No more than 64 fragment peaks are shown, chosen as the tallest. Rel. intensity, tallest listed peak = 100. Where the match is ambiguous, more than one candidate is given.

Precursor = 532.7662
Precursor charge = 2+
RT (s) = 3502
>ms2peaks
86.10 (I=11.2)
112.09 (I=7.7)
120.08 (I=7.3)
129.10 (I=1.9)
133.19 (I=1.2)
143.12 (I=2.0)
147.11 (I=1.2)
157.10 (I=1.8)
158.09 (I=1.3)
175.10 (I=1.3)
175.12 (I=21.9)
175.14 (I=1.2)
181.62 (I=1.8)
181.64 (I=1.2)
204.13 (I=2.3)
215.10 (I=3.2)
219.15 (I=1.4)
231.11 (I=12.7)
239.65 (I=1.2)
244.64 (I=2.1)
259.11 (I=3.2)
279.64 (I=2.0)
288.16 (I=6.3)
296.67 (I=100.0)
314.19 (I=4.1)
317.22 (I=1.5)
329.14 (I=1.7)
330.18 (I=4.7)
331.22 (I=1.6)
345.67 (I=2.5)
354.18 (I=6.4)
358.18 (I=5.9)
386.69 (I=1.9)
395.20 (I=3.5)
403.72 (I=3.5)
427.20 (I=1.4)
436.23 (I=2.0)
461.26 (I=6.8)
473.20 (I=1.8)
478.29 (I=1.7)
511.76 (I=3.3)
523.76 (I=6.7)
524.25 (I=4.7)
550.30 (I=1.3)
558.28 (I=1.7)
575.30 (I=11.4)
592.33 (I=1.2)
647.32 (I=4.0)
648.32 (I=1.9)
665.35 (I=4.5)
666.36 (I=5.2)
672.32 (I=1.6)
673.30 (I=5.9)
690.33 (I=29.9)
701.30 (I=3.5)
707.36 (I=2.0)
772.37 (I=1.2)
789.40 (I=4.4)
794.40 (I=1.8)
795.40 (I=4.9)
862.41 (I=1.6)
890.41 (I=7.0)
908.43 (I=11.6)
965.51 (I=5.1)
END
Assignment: [Gln->pyro-Glu]-QFVDNFRR, probability 99%
Theoretical neutral mass: 1063.5199 Da | Precursor mass error: -2.0 ppm | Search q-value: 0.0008 | Precursor neutral mass: 1063.518 Da | Order taken from the database: Q1-F2
Labelled peaks: 175.12 (y1), 331.22 (y2), 478.29 (y3), 592.33 (y4), 296.67 (y4++), 707.36 (y5), 354.18 (y5++), 403.72 (y6++), 259.11 (b2), 358.18 (b3), 473.20 (b4), 890.41 (b7), 158.09 (y1-NH3), 314.19 (y2-NH3), 461.26 (y3-NH3), 575.30 (y4-NH3), 288.16 (y4-NH3++), 690.33 (y5-NH3), 345.67 (y5-NH3++), 789.40 (y6-NH3), 395.20 (y6-NH3++), 231.11 (a2), 330.18 (a3), 523.76 (precursor-H2O++), 524.25 (precursor-NH3++), 215.10 (int VD), 329.14 (int VDN), 112.09 (imm. R-NH3), 120.08 (imm. F)

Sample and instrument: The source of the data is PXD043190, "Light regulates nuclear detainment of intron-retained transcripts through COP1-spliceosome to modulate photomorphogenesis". Sample species: Arabidopsis thaliana. Conditions of this sample: genotype: DCS3 overexpression (HA tag); treatment: immunoprecipitation bait DCS3 (HA tag). Proteins were digested with trypsin. Instrument used: Orbitrap Fusion. Fragmentation used: HCD.